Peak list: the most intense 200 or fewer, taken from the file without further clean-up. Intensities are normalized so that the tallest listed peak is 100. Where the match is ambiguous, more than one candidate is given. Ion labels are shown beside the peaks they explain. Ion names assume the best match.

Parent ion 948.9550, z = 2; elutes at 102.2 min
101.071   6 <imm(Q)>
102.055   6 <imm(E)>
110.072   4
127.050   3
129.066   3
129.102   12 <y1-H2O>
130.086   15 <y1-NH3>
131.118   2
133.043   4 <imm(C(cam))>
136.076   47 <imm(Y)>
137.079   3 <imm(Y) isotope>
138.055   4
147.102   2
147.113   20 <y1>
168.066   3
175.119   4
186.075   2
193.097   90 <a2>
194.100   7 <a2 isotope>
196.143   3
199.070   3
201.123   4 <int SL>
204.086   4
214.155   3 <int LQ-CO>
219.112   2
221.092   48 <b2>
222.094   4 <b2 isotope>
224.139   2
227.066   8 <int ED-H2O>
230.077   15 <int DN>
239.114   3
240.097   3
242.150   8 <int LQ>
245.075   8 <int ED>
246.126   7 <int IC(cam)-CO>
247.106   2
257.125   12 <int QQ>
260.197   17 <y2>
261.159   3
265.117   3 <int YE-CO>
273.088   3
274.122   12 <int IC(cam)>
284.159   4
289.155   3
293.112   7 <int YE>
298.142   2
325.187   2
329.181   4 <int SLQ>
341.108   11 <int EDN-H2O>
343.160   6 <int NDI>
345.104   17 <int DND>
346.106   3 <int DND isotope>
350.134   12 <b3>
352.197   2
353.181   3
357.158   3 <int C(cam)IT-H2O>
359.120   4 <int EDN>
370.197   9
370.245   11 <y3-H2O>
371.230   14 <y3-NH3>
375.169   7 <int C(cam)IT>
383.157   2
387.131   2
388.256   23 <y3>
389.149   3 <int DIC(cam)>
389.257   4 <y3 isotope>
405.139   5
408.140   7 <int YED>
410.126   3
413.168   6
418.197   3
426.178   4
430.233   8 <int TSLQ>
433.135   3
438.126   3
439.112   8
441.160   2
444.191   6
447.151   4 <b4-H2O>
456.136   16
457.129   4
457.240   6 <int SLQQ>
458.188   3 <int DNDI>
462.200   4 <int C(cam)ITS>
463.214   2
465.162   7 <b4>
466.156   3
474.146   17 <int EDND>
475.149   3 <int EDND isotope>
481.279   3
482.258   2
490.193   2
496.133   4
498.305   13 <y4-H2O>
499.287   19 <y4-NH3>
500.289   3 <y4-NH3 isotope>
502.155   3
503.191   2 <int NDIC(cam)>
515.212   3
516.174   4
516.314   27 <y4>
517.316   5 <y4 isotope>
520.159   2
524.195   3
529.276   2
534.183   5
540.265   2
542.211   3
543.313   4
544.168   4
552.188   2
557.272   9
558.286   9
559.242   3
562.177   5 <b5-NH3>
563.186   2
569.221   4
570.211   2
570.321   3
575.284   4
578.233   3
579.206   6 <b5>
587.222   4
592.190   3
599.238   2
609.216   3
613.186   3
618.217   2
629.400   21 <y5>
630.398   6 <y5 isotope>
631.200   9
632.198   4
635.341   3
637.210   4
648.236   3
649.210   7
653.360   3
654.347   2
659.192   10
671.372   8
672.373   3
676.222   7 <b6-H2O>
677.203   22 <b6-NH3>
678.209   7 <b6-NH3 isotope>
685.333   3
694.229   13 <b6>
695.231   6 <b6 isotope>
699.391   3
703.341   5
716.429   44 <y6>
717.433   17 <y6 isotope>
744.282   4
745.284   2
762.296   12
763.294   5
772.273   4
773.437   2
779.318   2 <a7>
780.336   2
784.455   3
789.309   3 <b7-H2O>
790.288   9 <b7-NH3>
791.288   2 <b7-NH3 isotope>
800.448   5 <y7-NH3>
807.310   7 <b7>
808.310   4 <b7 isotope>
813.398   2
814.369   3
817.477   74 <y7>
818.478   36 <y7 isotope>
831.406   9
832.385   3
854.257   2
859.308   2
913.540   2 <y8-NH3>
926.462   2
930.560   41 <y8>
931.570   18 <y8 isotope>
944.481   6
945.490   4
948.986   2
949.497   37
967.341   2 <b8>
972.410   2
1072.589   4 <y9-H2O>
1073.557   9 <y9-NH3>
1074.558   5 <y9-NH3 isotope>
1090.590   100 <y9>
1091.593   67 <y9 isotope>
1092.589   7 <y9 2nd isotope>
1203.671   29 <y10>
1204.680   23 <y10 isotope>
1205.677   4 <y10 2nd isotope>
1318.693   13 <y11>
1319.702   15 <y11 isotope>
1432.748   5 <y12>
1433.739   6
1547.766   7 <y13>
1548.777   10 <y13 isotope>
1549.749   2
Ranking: {"GYEDNDIC(cam)ITSLQQIK": "99%"}
Modified residues: carbamidomethylation on C8
Chemical formula: C80H129N21O30S
Calculated mass: 1895.8935 Da
Explained intensity: 74%
Backbone bonds with an ion: 14 of 15
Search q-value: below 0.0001
Protein's organism: Mus musculus
Precursor neutral mass: 1895.895 Da

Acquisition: Taxon: Mus musculus. The sample: genotype: wild type; material: intestine; extract: integral membrane fraction (carbonate-extracted); time: adult. Enzyme used for proteolysis: trypsin.